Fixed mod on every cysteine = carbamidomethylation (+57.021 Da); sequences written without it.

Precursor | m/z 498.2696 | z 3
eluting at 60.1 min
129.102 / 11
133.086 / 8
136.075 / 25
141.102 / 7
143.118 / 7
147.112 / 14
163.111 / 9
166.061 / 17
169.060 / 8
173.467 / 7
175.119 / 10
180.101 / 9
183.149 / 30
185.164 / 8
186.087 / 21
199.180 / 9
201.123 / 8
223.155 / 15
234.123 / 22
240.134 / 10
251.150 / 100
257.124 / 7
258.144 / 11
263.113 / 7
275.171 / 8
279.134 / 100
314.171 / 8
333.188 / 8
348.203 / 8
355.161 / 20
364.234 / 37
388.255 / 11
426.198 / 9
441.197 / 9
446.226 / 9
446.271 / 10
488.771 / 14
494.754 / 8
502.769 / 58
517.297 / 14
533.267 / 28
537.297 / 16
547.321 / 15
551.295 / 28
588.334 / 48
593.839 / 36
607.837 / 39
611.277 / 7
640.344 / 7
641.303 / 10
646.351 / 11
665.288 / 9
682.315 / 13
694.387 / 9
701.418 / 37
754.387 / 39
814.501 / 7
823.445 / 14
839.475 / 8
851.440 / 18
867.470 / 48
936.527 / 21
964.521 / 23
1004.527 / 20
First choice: LHLFENIHPIPY
Confidence in the match: 99%
Not ruled out: nothing close
Elemental formula: C73H105N17O17
Theoretical neutral mass: 1491.7874 Da
Cleavages seen: 8 of 11
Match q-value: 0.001
Measured neutral mass: 1491.787 Da
Stretches of unproven order: L1-H2, F4-E5, P11-Y12
Matched peaks:
ion	m/z
Y immonium	136.075
a2	223.155
b2	251.150
y2	279.134
internal IHP	348.203
b3	364.234
b8^2	502.769
b9^2	551.295
b10^2	607.837
b5	640.344
b6	754.387
a7	839.475
b7	867.470
b8	1004.527

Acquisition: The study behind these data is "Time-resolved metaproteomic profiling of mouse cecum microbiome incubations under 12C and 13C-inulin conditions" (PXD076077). Proteolysis: trypsin. Setup: Orbitrap Fusion, HCD.